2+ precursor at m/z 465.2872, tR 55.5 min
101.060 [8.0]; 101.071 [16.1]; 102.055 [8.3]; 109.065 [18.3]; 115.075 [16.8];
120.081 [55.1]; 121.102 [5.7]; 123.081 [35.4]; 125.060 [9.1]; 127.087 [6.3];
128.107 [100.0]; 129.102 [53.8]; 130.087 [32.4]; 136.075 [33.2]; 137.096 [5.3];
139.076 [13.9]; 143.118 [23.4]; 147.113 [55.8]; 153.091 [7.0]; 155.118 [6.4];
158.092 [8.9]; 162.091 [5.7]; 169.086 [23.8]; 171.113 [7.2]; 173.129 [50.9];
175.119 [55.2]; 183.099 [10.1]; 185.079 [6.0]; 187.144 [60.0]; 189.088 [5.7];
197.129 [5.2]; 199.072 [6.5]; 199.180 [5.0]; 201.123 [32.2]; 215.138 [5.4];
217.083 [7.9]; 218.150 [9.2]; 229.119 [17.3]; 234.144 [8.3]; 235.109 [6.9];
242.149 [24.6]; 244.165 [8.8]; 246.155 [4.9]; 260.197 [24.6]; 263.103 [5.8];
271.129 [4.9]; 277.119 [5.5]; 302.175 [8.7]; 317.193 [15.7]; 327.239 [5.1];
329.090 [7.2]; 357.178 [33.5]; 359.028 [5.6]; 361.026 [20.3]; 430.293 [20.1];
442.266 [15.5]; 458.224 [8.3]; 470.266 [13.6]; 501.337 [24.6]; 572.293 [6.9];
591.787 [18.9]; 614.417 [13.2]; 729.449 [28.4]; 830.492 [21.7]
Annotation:
147.11: y1 +K
260.20: y2 +I
501.34: y5 +AGL
614.42: y6 +I
729.45: y7 +D
830.49: y8 +T
201.12: b2 +VT
129.10: y1-H2O
130.09: y1-NH3
173.13: a2
242.15: internal IAG
357.18: internal DIAG
Best candidate: VTDIAGLIK
Confidence: 99%
Not ruled out: none
Molecular formula: C42H76N10O13
Calculated monoisotopic mass: 928.5593 Da
Bonds covered: 6 of 8
Protein: Obg-like ATPase homolog (PHATRDRAFT_23371, B7GBB5)
Protein's organism: Phaeodactylum tricornutum
Precursor neutral mass: 928.560 Da

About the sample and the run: Organism of origin: Phaeodactylum tricornutum. Sample conditions: strain: Pt1 CCMP2561; material: cells; time: 7 days. The protein sample was treated with trypsin for digestion. Acquired on Q Exactive HF with HCD.